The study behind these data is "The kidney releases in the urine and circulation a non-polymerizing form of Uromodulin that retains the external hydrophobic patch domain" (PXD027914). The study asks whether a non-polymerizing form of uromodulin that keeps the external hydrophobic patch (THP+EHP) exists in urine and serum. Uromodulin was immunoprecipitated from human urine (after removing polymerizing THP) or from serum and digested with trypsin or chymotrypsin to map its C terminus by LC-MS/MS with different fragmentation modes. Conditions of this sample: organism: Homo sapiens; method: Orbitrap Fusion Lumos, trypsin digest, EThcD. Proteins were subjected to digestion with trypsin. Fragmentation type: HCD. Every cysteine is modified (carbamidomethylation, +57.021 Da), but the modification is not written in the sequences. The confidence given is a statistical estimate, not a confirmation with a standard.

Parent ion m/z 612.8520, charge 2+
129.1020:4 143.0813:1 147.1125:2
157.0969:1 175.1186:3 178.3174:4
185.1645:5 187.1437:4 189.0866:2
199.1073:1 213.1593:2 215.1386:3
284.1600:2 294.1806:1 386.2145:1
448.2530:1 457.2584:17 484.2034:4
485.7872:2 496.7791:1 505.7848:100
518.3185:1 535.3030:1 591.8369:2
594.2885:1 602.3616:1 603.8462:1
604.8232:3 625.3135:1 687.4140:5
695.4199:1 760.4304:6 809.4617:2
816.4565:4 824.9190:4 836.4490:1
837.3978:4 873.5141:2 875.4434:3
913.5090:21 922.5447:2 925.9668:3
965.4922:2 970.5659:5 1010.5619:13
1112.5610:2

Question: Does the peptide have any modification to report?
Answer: No, nothing to report.

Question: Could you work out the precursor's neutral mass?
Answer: The neutral mass is 1223.689 Da, from (m/z − 1.00728) × 2.

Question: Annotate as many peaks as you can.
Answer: y1 = 175.1186 | y6 = 687.4140 | y7 = 816.4565 | y8 = 913.5090 | y8²⁺ = 457.2584 | y9 = 1010.5619 | y9²⁺ = 505.7848 | b2 = 215.1386 | y8-H2O²⁺ = 448.2530 | y9-H2O²⁺ = 496.7791 | b3-H2O = 294.1806 | a2 = 187.1437 | precursor-H2O²⁺ = 603.8462 | int TP = 199.1073

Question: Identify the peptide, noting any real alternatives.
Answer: LTPPETNALIR, 99%
Likely co-fragmented peptide: AANPISANLISR, charge 2, m/z 613.85; its peaks: b2 = 143.0813 | y5 = 602.3616 | y7 = 760.4304 | y8 = 873.5141 | y9 = 970.5659